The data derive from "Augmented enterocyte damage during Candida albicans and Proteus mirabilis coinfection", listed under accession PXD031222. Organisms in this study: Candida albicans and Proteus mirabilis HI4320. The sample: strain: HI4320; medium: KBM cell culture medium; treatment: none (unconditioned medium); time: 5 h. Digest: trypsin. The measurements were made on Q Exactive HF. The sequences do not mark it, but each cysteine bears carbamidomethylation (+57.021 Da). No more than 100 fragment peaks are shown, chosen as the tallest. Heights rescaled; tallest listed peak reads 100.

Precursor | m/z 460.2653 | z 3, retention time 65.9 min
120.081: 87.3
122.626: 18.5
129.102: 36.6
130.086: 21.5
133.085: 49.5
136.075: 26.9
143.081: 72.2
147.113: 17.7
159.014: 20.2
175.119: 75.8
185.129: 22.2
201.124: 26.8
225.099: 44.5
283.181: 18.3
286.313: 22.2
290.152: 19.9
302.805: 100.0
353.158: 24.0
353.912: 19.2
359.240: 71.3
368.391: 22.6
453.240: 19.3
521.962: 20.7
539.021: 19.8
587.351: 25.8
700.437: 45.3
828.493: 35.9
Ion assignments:
175.119 → y1 +R
359.240 → y3 +LA
587.351 → y5 +ID
700.437 → y6 +L
828.493 → y7 +Q
143.081 → b2 +AA
353.158 → SHQ internal
Assignment: AAALSHQLIDLAR
Est. probability: 99%
Mods: none
Explained intensity: 36%
Protein: histidine kinase (rssA, B4EYZ4)
Protein positions: 289-301